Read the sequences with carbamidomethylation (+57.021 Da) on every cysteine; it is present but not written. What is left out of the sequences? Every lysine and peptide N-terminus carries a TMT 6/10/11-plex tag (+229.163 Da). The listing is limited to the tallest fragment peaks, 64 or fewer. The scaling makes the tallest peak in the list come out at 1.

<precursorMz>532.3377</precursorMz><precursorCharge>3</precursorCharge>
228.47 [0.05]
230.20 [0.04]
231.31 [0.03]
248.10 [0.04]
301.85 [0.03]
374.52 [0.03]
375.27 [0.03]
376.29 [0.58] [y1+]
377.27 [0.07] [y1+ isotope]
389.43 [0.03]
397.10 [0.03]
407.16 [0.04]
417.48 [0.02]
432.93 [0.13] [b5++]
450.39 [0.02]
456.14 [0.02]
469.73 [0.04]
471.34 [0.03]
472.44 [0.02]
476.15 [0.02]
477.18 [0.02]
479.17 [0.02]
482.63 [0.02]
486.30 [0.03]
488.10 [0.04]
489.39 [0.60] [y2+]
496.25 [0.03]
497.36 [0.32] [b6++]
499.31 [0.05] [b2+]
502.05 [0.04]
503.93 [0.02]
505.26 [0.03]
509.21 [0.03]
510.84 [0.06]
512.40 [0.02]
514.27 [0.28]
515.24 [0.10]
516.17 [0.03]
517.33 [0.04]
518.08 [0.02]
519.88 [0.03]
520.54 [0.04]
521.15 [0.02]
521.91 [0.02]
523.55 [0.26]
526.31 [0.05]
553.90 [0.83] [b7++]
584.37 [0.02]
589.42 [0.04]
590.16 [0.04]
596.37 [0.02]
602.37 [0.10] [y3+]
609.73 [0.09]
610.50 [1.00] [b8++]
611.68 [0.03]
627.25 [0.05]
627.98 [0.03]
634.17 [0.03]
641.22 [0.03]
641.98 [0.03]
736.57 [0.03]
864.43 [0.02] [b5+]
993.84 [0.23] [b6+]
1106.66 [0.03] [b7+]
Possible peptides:
1. LRYTTEIIK (medium)
2. M(ox)MQKLLK (very low)
More than one sequence is compatible with the scan.

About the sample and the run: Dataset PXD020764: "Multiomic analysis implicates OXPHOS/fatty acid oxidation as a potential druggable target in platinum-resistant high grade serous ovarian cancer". This sample is of Homo sapiens origin. Cell lysates digested, acetyl-lysine peptides enriched with an antibody, TMT-10plex labelled with a pooled bridge channel, analysed by LC-MS/MS on an Orbitrap Fusion. Sample details: material: cells; health: high grade serous ovarian cancer; extract: acetyl-lysine peptide enrichment (acetylome); multiplexed conditions: cell line pairs (platinum-sensitive and resistant), carboplatin 8 h, 24 h or vehicle, plus bridge channel. The proteins underwent trypsin digestion. Fragmentation: CID; instrument: Orbitrap Fusion. The fragment scans are low resolution (about ±0.5 m/z).